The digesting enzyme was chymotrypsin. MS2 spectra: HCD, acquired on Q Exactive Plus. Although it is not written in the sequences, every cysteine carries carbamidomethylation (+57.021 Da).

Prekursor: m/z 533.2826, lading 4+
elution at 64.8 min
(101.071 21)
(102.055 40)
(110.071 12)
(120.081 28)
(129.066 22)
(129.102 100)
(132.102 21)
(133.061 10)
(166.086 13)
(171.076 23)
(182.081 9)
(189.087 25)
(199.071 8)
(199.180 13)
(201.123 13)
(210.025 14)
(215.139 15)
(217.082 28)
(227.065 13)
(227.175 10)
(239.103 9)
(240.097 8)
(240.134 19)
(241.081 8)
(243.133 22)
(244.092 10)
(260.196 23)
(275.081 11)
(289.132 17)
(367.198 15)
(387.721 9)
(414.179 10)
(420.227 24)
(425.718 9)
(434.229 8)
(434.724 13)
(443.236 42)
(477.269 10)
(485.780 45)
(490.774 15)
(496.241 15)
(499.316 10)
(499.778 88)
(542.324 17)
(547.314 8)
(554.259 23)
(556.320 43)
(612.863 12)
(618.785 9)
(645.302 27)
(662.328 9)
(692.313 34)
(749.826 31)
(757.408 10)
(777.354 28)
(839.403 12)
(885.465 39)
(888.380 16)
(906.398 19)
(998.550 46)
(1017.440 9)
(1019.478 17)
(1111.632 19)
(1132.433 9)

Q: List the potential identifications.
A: KKLEEEQIILEDQNCKL
Posterior probability: 99%

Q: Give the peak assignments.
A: imm(Q) 101.071, imm(E) 102.055, b2^2+ 129.102, y1 132.102, II-CO internal 199.180, LE-CO internal 215.139, II internal 227.175, LE internal 243.133, DQ internal 244.092, y2 260.196, NC internal 275.081, CK internal 289.132, y3 420.227, b7-H2O^2+ 434.229, b7-NH3^2+ 434.724, b7^2+ 443.236, b8-H2O^2+ 490.774, b8^2+ 499.778, b9-H2O^2+ 547.314, b9^2+ 556.320, b10^2+ 612.863, y5-NH3 645.302, y5 662.328, b6 757.408, y6 777.354, b7 885.465, y7-H2O 888.380, y7 906.398, b8 998.550, y8 1019.478, b9 1111.632

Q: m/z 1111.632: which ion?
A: The peak at m/z 1111.632 belongs to b9, i.e. the first 9 residues (KKLEEEQII), charge 1+.

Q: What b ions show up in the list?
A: b2, b6, b7, b8, b9 and b10.